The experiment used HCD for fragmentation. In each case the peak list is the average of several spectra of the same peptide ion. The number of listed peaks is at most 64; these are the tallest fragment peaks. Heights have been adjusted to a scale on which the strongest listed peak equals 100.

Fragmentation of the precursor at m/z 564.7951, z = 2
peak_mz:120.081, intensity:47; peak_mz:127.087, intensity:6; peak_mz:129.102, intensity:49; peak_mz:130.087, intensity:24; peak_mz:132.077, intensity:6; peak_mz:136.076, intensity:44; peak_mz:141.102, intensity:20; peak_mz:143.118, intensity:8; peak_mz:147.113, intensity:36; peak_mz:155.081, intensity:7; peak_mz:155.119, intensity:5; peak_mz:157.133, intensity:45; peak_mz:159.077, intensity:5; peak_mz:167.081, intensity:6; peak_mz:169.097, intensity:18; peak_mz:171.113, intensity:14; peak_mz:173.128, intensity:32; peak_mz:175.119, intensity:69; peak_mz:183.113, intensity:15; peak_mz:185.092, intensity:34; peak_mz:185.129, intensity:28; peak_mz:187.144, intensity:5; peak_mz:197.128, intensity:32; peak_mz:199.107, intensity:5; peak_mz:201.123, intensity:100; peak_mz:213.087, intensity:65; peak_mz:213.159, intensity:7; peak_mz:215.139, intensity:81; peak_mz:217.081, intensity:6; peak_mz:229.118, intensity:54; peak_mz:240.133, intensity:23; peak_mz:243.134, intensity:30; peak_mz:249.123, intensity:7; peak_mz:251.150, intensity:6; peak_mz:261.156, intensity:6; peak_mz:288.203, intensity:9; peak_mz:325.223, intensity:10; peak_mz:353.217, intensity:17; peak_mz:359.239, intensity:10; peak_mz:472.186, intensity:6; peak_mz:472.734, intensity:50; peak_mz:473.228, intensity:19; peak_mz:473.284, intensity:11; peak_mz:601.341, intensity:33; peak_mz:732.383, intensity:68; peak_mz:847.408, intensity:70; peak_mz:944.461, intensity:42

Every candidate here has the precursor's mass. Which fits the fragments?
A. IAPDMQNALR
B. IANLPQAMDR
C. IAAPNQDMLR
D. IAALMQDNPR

A fits best. Per candidate, the matched b and y ions number 10 for A, 4 for B, 6 for C and 4 for D.

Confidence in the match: firm
Labelled peaks:
a2	157.133
y1	175.119
b2	185.129
y2	288.203
y3	359.239
int PDMQ	472.186
y8++	472.734
y8++ isotope	473.228
y4	473.284
y5	601.341
y6	732.383
y7	847.408
y8	944.461